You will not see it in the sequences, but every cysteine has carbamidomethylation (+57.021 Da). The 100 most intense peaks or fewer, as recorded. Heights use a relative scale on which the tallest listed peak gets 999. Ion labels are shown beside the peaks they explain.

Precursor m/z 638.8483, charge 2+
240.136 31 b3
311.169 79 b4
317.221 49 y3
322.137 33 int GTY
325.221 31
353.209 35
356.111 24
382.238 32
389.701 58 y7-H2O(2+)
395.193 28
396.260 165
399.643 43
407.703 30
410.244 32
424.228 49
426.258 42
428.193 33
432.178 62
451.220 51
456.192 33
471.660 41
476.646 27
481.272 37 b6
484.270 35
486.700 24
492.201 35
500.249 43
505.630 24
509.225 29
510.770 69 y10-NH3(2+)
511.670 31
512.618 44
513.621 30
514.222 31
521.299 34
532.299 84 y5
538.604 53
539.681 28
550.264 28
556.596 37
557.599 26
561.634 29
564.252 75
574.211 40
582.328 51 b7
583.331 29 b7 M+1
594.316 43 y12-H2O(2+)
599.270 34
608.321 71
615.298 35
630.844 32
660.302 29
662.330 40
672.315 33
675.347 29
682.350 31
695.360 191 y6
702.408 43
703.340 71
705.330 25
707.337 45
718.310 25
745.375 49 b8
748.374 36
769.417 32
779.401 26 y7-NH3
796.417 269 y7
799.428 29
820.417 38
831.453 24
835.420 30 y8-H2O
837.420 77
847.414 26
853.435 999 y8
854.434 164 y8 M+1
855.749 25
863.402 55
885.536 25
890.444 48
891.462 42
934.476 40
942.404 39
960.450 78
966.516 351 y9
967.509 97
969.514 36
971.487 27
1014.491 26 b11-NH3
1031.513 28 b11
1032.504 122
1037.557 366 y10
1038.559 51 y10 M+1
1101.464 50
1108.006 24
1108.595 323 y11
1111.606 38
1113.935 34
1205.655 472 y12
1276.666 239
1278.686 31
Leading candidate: APAAIGTYSQAVK, high
Elemental formula: C57H93N15O18
Calculated monoisotopic mass: 1275.6823 Da
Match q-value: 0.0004
Observed mass: 1275.682 Da

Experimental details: Digest: trypsin. Instrument for these spectra: timsTOF Pro.